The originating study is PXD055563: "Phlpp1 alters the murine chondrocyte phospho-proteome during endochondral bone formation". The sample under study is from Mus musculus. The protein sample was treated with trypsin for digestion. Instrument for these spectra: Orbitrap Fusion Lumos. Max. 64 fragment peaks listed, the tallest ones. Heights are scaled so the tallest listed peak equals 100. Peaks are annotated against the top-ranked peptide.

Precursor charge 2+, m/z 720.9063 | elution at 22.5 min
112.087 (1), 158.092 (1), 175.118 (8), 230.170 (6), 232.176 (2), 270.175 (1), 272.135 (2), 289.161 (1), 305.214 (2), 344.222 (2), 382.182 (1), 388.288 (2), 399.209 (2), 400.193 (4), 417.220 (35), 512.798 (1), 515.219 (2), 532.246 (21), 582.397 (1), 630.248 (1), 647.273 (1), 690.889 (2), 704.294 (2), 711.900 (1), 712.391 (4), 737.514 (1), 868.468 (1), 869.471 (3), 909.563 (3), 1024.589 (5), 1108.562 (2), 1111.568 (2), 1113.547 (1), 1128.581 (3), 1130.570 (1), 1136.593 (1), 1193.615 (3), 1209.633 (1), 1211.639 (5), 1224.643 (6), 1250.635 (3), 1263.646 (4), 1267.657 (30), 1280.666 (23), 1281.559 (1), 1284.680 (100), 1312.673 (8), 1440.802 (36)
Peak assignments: [(175.118, "y1"), (289.161, "y2"), (417.220, "y3"), (532.246, "y4"), (647.273, "y5"), (704.294, "y6"), (737.514, "b1"), (909.563, "b3"), (1024.589, "b4"), (512.798, "b4^2"), (158.092, "y1-NH3"), (272.135, "y2-NH3"), (399.209, "y3-H2O"), (400.193, "y3-NH3"), (515.219, "y4-NH3"), (630.248, "y5-NH3"), (711.900, "precursor-H2O^2"), (712.391, "precursor-NH3^2"), (1440.802, "precursor"), (112.087, "immonium R-NH3"), (305.214, "intact tag")]
Likeliest peptide: [+304.2071]-K[+304.2071]GDDQNR
Chance of being right: 0.99
Molecular formula: C47[13C]14H103N15[15N]4O20
Calculated mass: 1439.7978 Da
Error: +0.2 ppm
Explained intensity: 39%
Backbone bonds with an ion: 6 of 6
Species: Mus musculus
Observed mass: 1439.798 Da
Stretches of unproven order: none